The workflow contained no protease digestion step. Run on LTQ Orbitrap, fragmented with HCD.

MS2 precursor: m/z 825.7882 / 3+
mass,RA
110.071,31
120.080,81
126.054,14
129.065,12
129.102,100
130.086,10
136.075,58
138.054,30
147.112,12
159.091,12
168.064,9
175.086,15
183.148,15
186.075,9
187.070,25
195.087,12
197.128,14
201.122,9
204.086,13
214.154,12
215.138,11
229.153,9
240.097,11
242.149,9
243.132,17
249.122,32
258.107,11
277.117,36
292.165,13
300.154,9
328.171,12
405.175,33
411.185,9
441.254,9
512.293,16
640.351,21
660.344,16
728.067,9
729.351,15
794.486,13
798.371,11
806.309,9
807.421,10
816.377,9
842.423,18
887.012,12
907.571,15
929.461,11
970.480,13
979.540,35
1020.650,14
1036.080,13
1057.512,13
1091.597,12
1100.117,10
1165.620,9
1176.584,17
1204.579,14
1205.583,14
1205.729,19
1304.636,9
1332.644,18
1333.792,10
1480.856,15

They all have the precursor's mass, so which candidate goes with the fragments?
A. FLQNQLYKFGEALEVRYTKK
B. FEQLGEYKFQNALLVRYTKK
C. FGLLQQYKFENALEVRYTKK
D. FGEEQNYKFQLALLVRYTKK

B: FEQLGEYKFQNALLVRYTKK.

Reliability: confident
Peak assignments:
120.080,imm F
129.102,y1-18
130.086,y1-17
136.075,imm Y
147.112,y1
249.122,a2
277.117,b2
300.154,int LGE
405.175,b3
794.486,y6
907.571,y7
979.540,y16(2+)
1020.650,y8
1036.080,y17(2+)
1091.597,y18-17(2+)
1100.117,y18(2+)
1205.729,y10
1333.792,y11
1480.856,y12